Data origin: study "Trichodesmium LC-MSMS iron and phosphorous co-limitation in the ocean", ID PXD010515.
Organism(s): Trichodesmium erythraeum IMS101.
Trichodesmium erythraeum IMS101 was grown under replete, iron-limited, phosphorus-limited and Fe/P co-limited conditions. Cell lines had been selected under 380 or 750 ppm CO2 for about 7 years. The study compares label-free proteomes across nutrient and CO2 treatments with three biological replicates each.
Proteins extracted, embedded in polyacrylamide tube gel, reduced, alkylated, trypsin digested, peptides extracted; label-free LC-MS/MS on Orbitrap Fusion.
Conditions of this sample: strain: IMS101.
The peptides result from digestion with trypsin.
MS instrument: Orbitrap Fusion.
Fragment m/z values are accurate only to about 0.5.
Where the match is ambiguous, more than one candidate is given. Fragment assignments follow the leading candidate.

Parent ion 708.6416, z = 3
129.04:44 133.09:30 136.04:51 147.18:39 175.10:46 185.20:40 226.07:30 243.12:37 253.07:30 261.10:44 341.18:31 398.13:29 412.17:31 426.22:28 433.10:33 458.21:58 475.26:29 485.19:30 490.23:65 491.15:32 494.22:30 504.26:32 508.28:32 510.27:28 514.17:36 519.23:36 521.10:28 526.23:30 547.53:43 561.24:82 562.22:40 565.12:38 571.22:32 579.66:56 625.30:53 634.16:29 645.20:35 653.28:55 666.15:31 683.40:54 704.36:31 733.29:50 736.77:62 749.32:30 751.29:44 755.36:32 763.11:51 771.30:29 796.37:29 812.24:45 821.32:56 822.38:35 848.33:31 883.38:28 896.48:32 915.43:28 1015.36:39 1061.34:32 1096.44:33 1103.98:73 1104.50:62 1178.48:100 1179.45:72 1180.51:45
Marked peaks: 129.04 (y1-H2O), 136.04 (Imm-Y), 147.18 (y1), 243.12 (y2-H2O), 253.07 (b2), 261.10 (y2), 433.10 (y4), 475.26 (y9²⁺), 490.23 (y5), 508.28 (b9²⁺), 561.24 (y6), 562.22 (y6 13C), 733.29 (b7-H2O), 751.29 (b7), 821.32 (y8), 822.38 (y8 13C), 1015.36 (b9)
Candidates:
* DHPQEGSYTC(cam)QLFAGGDNK | 0.99
Modifications: carbamidomethylation on C10; Monoisotopic mass: 2122.9014 Da; Precursor mass error: +0.7 ppm; Matched intensity: 29%; Bonds covered: 10 of 18; From protein: Histidine biosynthesis bifunctional protein HisIE (hisI, Q111A0); Residues: 140-158; Species: Trichodesmium erythraeum; Order not shown by the fragments: D1-H2, P3-S7, Y8-T9, L12-F13, G16-D17